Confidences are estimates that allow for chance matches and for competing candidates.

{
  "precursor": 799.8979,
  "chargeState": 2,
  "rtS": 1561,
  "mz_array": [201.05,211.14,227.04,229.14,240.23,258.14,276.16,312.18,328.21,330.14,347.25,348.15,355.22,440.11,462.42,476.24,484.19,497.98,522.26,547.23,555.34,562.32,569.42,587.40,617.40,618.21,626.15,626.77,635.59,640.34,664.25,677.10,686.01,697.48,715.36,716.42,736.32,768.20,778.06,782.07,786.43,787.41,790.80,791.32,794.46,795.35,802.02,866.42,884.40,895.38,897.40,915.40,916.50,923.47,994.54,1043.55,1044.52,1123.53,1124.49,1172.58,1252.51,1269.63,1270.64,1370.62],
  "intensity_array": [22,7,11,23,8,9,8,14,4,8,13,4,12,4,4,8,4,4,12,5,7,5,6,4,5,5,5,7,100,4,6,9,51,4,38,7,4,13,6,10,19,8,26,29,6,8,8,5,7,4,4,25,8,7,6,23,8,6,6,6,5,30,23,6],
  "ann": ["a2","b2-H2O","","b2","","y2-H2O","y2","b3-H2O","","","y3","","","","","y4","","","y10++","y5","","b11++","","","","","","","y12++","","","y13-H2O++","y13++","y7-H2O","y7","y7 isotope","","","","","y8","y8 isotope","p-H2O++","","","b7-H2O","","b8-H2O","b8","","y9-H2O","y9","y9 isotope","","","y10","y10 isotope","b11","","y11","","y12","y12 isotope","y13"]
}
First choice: EVTPEKEAPAAEAEK - confident, 99%
Monoisotopic mass: 1597.7835 Da | Matched intensity: 72% | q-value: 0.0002 | Observed mass: 1597.781 Da

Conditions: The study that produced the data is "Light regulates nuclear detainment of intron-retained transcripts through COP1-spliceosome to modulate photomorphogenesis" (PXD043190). Origin (species): Arabidopsis thaliana. Sample details: genotype: DCS5 overexpression (YFP tag); treatment: immunoprecipitation bait DCS5 (YFP tag). Enzyme: trypsin. Peptides were fragmented with HCD and the spectra were recorded on Orbitrap Fusion. MS2 resolution: low (0.5 m/z tolerance).